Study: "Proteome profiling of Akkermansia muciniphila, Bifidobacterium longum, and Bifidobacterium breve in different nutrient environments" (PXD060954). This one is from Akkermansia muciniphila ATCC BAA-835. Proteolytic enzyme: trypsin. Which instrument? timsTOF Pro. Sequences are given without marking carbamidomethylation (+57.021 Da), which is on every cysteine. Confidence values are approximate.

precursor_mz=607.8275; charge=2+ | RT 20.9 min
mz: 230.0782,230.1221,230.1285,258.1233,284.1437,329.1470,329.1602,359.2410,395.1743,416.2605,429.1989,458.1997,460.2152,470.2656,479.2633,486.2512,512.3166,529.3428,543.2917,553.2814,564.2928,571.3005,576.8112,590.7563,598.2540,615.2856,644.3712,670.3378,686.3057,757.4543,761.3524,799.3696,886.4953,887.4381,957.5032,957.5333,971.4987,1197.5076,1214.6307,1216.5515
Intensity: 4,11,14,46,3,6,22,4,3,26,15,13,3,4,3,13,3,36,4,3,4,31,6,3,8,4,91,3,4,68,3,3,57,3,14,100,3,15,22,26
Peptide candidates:
  AWAEIDLGAIR | 0.99
PTMs: none; Formula: C55H87N15O16; Theoretical neutral mass: 1213.6455 Da; Bond coverage: 7 of 10; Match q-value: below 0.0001
Marked peaks:
230.1285 a2
258.1233 b2
329.1602 b3
359.2410 y3
416.2605 y4
429.1989 int AEID
458.1997 b4
470.2656 y9-H2O(2+)
512.3166 y5-NH3
529.3428 y5
553.2814 b5-H2O
644.3712 y6
686.3057 b6
757.4543 y7
886.4953 y8
957.5333 y9